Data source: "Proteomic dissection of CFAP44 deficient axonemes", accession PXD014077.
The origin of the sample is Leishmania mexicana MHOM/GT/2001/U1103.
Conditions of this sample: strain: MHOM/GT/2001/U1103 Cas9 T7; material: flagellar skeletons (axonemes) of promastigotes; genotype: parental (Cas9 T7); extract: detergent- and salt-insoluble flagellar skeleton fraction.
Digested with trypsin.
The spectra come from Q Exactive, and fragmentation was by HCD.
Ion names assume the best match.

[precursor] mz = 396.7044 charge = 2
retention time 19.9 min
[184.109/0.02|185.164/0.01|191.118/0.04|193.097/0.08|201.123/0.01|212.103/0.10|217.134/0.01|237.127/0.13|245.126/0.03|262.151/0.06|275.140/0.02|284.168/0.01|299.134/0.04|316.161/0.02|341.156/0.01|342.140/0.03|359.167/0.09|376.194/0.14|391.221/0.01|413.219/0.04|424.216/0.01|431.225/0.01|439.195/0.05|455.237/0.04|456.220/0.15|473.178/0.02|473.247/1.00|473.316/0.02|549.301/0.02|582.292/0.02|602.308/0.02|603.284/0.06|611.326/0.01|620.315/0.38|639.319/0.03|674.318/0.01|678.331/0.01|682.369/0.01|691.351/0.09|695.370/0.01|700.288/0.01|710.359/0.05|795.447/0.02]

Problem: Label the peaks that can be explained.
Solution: 184.11 int. PN-CO | 212.10 int. PN | 237.13 y4++ | 245.13 y2-NH3+ | 262.15 y2+ | 299.13 int. PNS | 359.17 y3-NH3+ | 376.19 y3+ | 455.24 y4-H2O+ | 456.22 y4-NH3+ | 473.25 y4+ | 602.31 y5-H2O+ | 603.28 y5-NH3+ | 620.32 y5+ | 691.35 y6+

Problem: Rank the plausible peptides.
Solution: TAFPNSR, probability 99%

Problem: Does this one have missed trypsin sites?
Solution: There are none.

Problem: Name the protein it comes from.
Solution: Uncharacterized protein (LMXM_30_1680, E9B1W8), residues 105 to 111.

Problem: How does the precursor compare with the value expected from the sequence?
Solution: Theory gives m/z 396.7036; the error is then +2.1 ppm.